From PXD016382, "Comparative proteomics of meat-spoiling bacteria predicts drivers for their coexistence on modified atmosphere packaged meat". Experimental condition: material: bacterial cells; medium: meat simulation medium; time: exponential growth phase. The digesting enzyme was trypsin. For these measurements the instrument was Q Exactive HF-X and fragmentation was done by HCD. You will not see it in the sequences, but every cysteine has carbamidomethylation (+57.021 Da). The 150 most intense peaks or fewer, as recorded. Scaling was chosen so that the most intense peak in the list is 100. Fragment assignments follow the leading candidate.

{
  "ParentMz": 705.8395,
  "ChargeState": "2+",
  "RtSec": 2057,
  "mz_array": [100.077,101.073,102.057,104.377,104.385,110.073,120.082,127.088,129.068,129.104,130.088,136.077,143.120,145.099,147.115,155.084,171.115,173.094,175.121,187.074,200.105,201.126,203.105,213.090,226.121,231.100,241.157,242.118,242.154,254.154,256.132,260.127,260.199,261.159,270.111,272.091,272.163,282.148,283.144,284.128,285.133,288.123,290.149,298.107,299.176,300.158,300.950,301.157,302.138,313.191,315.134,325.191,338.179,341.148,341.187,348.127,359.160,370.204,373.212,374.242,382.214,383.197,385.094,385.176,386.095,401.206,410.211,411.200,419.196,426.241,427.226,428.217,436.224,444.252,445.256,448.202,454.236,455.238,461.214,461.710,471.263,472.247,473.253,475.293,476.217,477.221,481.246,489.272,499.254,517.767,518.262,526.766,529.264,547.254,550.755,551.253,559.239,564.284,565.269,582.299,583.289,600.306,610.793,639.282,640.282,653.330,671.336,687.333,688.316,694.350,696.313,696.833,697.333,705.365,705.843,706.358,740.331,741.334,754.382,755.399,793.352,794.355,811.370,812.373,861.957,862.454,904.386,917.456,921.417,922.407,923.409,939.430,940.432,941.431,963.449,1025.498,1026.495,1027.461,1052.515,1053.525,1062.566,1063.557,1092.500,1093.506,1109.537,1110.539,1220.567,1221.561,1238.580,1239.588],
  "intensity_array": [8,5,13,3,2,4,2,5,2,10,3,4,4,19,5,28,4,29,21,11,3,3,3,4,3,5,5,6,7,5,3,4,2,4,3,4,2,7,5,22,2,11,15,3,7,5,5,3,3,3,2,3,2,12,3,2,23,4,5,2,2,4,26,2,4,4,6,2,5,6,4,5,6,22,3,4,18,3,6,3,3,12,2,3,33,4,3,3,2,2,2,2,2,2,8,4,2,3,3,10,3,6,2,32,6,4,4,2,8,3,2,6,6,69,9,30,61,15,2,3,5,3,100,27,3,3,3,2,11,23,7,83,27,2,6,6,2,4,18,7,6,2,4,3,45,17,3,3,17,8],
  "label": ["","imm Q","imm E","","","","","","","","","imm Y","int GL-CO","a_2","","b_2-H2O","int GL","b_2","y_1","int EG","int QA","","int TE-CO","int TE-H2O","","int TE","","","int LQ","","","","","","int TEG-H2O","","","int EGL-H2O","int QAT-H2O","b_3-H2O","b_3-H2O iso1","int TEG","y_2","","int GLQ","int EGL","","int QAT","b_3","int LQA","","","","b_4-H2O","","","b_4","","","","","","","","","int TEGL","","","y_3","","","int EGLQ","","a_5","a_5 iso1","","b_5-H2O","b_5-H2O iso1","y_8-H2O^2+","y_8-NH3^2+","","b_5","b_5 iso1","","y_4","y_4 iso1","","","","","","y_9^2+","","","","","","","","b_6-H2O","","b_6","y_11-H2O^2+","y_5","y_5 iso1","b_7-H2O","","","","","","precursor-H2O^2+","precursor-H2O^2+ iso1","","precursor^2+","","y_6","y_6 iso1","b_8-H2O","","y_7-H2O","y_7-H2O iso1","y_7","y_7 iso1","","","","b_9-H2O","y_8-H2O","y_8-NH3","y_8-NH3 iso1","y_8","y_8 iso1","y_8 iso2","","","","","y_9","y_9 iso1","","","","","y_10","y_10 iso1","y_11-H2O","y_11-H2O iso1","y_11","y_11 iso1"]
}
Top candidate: ATEGLQATYGEDR
P(correct): 0.99
Other candidates: none
Molecular formula: C58H91N17O24
Explained intensity: 71%
Bonds covered: 11 of 12
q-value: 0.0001
Protein match: Alpha-ketoacid dehydrogenase subunit beta (RAK27_16745, A0AAW9KDU2)
Neutral mass: 1409.664 Da
Order not shown by the fragments: A1-T2